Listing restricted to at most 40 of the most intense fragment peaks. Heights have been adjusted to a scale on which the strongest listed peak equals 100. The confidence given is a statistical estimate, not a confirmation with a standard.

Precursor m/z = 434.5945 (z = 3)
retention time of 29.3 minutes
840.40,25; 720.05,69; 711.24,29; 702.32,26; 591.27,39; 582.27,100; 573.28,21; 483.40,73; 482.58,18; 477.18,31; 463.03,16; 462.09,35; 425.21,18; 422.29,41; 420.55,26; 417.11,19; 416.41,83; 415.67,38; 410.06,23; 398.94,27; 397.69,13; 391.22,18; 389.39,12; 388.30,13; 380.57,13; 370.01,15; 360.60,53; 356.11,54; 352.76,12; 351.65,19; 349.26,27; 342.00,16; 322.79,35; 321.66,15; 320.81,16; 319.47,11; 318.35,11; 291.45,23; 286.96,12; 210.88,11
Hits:
#1 KQLLVEELTTK (99%)
Mods: none; Share of listed intensity explained: 52%; Protein's organism: Trichococcus patagoniensis; Observed mass: 1300.762 Da; Order taken from the database: K1-L3, T9-K11
Annotation:
mz,ion
582.27,b5
483.40,b4
720.05,y6
356.11,b6²⁺
360.60,y6²⁺
591.27,y5
462.09,y4
477.18,b8²⁺
711.24,b6
349.26,y3
420.55,b7²⁺
840.40,b7
410.06,y7²⁺
370.01,b3

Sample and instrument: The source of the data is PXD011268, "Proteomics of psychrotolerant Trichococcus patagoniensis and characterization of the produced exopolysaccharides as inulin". The sample comes from Trichococcus patagoniensis. The sample: strain: DSM 18806T; material: cells; treatment: growth at 30 °C; extract: French press lysate, in-gel tryptic digest; fraction: gel slice d. Protease used: trypsin. Instrument: LTQ Orbitrap, CID. Fragment m/z values are accurate only to about 0.5.